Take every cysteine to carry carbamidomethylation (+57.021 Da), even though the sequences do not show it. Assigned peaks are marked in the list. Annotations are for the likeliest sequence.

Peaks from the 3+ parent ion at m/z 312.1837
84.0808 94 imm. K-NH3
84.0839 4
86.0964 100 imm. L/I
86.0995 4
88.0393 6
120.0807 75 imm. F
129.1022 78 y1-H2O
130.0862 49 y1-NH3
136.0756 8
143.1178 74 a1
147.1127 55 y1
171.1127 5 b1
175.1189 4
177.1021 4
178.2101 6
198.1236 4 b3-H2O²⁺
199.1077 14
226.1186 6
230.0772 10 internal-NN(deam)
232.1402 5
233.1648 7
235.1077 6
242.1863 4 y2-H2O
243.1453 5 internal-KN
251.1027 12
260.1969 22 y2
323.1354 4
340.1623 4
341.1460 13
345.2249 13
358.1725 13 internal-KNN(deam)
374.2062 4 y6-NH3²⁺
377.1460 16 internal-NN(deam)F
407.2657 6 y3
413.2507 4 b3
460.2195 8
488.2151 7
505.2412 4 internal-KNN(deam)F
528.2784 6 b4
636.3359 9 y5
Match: (ac)-KKNN(deam)FIK
Assignment confidence: 0.80
Next best: (ac)-KKN(deam)NFIK (0.20)
The site of the modification is ambiguous.
Measured neutral mass: 933.529 Da

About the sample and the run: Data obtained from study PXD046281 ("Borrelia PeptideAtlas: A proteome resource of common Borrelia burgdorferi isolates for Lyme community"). The sample was sourced from Borreliella burgdorferi.